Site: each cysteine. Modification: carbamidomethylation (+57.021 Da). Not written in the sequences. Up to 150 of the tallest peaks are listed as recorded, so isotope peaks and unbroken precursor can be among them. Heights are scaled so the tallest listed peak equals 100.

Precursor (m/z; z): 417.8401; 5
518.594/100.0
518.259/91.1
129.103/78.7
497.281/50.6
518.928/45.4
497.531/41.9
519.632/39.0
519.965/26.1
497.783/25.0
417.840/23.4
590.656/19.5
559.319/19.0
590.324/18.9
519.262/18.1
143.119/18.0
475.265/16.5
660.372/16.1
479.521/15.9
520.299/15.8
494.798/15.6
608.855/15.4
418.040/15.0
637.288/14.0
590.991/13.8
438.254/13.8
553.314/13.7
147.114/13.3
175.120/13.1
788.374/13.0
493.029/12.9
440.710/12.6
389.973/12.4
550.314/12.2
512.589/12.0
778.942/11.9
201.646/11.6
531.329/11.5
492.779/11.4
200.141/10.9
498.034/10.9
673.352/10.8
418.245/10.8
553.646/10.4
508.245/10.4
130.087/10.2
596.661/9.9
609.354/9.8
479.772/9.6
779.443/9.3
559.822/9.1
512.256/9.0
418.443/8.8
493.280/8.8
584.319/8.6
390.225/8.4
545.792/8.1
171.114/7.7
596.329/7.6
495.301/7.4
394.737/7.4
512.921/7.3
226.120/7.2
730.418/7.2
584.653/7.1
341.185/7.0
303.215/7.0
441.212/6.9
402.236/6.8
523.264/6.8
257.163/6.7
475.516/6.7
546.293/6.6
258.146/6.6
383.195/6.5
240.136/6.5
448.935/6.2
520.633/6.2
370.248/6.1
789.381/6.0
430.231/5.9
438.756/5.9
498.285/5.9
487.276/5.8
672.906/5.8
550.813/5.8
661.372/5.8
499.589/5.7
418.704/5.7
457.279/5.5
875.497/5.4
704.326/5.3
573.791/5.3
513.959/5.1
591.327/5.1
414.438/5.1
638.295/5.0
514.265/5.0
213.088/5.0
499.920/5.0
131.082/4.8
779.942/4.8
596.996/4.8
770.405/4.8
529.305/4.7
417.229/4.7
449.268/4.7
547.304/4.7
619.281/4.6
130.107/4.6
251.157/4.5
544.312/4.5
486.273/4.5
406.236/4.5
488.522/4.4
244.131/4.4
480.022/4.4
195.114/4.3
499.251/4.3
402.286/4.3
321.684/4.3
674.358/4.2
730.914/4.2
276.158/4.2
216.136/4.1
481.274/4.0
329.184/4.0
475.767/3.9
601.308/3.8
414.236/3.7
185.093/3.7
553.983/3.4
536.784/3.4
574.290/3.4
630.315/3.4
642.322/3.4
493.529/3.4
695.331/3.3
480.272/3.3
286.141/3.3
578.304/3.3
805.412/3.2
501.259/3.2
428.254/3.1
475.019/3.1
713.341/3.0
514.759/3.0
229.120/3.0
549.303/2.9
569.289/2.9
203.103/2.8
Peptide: VAKETPDKVELSKEEVKR
Reliability: 99%
Theoretical neutral mass: 2084.1477 Da; Mass error: +7.8 ppm; Intensity explained: 32%; Protein match: Periodic tryptophan protein 1 homolog (PWP1, Q13610); Species: Homo sapiens; Order taken from the database: V1-A2
Peak annotations:
y1: 175.120
y2: 303.215
y3: 402.286
y3++: 201.646
y4: 531.329
y5: 660.372
y6++: 394.737
y7: 875.497
y7++: 438.254
y8++: 494.798
y9++: 559.319
y10++: 608.855
y10+++: 406.236
y11++: 672.906
y11+++: 448.935
y12++: 730.418
y12+++: 487.276
y13++: 778.942
y13+++: 519.632
y14+++: 553.314
y15+++: 596.329
b2: 171.114
b4: 428.254
b5: 529.305
b10++: 549.303
y4-H2O++: 257.163
y5-H2O++: 321.684
y9-H2O++: 550.314
a2: 143.119
precursor-H2O^5: 414.236
precursor-NH3^5: 414.438
precursor^5: 417.840
internal-AKE: 329.184
internal-PDK: 341.185
internal-AKET: 430.231
precursor^5 13C: 418.040
y7++ 13C: 438.756
y11+++ 13C: 449.268
y8++ 13C: 495.301
y13+++ 13C: 519.965
y13+++ 13C2: 520.299
y13+++ 13C3: 520.633
y9-H2O++ 13C: 550.813
y14+++ 13C: 553.646
y14+++ 13C2: 553.983
y9++ 13C: 559.822
y15+++ 13C: 596.661
y15+++ 13C2: 596.996
y10++ 13C: 609.354
y5 13C: 661.372
y12++ 13C: 730.914
y13++ 13C: 779.443
y13++ 13C2: 779.942

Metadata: Organism of origin: Homo sapiens. Precursor fragmentation: HCD.